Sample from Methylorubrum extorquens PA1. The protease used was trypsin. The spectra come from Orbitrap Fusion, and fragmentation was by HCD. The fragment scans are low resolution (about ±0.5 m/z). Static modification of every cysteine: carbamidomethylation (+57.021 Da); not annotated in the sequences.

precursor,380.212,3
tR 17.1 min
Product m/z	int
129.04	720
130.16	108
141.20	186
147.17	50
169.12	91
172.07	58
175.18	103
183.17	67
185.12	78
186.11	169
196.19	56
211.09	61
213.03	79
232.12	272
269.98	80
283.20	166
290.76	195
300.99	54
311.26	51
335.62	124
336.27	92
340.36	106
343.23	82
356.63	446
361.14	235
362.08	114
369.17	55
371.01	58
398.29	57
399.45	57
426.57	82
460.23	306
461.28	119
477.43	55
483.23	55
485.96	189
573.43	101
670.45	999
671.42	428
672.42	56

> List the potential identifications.
APDGKPLVEGR
Est. probability: 99%

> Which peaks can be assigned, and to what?
ion	m/z
a2	141.20
b2	169.12
y1	175.18
y2	232.12
y6^2+	335.62
b7^2+	340.36
y3-H2O	343.23
y10^3+	356.63
y3	361.14
y4	460.23
y4 isotope	461.28
b10^2+	483.23
y9^2+	485.96
y5	573.43
y6	670.45
y6 isotope	671.42

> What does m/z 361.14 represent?
The peak at m/z 361.14 belongs to y3, i.e. the last 3 residues (EGR), charge 1+.

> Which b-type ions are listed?
b2, b7 and b10.

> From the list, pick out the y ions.
y1, y2, y3, y4, y5, y6, y9 and y10.

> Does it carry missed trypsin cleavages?
No missed cleavages.